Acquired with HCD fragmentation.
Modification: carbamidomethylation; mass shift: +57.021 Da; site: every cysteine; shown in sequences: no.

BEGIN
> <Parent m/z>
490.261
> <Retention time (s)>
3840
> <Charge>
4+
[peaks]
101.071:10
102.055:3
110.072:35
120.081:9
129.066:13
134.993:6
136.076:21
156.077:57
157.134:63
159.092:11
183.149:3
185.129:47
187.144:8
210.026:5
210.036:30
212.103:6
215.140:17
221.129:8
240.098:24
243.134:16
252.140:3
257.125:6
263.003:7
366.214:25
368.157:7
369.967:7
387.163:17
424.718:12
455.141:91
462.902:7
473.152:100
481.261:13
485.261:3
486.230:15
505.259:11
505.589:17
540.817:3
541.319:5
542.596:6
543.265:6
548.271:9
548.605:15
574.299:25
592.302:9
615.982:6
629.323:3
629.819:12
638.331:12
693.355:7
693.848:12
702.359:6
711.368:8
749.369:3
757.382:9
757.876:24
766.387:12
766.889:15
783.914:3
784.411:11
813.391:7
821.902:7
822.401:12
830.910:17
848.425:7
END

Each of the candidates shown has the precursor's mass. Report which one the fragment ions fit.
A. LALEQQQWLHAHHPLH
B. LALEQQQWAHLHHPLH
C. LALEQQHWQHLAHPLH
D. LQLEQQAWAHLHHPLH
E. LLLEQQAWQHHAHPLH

Result: A, LALEQQQWLHAHHPLH.

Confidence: high
Assigned peaks: 156.08 -> y1 +H; 366.21 -> y3 +PL; 252.14 -> y4++ +H; 711.37 -> y6 +AH; 848.43 -> y7 +H; 424.72 -> y7++; 481.26 -> y8++ +L; 574.30 -> y9++ +W; 638.33 -> y10++ +Q; 702.36 -> y11++ +Q; 766.39 -> y12++ +Q; 830.91 -> y13++ +E; 185.13 -> b2 +LA; 485.26 -> y4-H2O; 629.82 -> y10-NH3++; 693.85 -> y11-NH3++; 757.88 -> y12-NH3++; 821.90 -> y13-H2O++; 822.40 -> y13-NH3++; 157.13 -> a2; 215.14 -> internal LE-CO; 243.13 -> internal LE; 257.13 -> internal QQ; 101.07 -> immonium Q; 102.06 -> immonium E; 110.07 -> immonium H; 159.09 -> immonium W; 766.89 -> y12++ 13C